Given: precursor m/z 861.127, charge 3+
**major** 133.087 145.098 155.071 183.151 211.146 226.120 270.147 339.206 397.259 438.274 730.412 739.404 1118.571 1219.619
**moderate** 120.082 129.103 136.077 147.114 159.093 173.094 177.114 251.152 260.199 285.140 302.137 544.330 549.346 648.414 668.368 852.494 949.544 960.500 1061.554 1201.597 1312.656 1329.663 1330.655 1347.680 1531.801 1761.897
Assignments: 120.082 imm. F, 129.103 y1-H2O, 145.098 a2, 147.114 y1, 159.093 imm. W, 173.094 b2, 183.151 PL-CO internal, 211.146 PL internal, 226.120 PQ internal, 251.152 HL internal, 260.199 y2, 270.147 b3, 302.137 TEA internal, 339.206 LPQ internal, 397.259 y3, 438.274 PQLV internal, 544.330 y4, 549.346 PLPQL internal, 648.414 PLPQLV internal, 668.368 PQLVTE internal, 730.412 y5, 960.500 y7, 1061.554 y8, 1118.571 y9, 1219.619 y10, 1329.663 y11-H2O, 1330.655 y11-NH3, 1347.680 y11, 1531.801 y13, 1761.897 y15
ID: TAPLPQLVTEALQTGTTEWFHLK 99%
Elemental formula: C119H185N29O35 | Cleavages seen: 14 of 22 | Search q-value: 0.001 | Species: Homo sapiens | Precursor neutral mass: 2580.359 Da | Order taken from the database: T1-A2, L4-V8, T9-E10, A11-L12, T17-E18

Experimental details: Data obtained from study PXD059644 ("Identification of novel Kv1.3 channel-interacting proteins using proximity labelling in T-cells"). The sample comes from Homo sapiens. The sample: strain: Jurkat clone E6-1; material: cells; medium: RPMI-1640 with 10% FBS. Protein digestion was performed with trypsin. MS used: Q Exactive. Fragments with a clear isotope pattern were recalculated as singly charged ions.